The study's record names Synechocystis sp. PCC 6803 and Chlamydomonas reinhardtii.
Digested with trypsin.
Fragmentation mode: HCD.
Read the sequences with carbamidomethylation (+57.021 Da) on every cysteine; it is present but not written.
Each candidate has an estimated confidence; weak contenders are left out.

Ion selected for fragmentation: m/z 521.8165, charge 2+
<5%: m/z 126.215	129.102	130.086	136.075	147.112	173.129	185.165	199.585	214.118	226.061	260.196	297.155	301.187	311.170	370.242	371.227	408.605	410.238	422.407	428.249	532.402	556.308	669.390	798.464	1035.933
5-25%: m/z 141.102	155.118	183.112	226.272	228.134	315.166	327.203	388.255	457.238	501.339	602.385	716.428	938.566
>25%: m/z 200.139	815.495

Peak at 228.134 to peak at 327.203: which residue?
Peak-to-peak difference 99.069; matches valine (V), residue mass 99.068.

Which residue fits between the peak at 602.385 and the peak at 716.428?
It works out to 114.043, which fits asparagine (N) (residue mass 114.043).

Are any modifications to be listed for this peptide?
No modifications to list.

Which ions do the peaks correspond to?
a2 200.139, y7 815.495, y6 716.428, b2 228.134, y5 602.385, y3 388.255, int NTLQ 457.238, int VNT 315.166, b3 327.203, y4 501.339, y1-18 129.102, y2 260.196, int IVNT 428.249, y3-18 370.242, y7-17 798.464, y1 147.112, y1-17 130.086, int VN 214.118, y3-17 371.227, int VNT-18 297.155

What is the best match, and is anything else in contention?
NIVNTLQIK - 99%

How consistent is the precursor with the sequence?
With a calculated m/z of 521.8164, the error comes to +0.2 ppm.

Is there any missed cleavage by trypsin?
None present.